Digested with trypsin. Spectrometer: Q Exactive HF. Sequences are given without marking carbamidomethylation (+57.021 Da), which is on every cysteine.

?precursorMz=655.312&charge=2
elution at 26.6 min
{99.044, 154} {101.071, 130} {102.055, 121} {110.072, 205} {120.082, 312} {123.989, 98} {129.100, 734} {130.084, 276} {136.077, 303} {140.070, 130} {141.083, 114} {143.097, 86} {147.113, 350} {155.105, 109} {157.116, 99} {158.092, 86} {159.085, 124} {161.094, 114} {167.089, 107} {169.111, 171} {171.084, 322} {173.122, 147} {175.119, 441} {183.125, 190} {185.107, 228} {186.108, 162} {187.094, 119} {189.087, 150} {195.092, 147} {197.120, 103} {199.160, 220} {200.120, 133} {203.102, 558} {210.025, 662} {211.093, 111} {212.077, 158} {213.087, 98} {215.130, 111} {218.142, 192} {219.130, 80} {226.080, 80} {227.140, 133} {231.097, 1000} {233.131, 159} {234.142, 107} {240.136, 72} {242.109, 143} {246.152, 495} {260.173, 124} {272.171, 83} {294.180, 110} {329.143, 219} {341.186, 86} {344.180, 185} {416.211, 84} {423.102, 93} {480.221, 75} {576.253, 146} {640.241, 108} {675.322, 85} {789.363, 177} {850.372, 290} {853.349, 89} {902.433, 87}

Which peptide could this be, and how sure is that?
1) TELLNVCM[Oxidation]DAK - 99%

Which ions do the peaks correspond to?
y1 147.113 | y4 480.221 | y5 640.241 | y7 853.349 | b2 231.097 | b3 344.180 | y1-NH3 130.084 | y4-CH4SO 416.211 | y8-CH4SO 902.433 | b2-H2O 213.087 | a2 203.102 | int CM[Oxidation]D 423.102 | immonium E 102.055

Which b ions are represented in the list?
b2 and b3.

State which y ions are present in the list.
y1, y4, y5 and y7.

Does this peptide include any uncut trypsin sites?
It has none.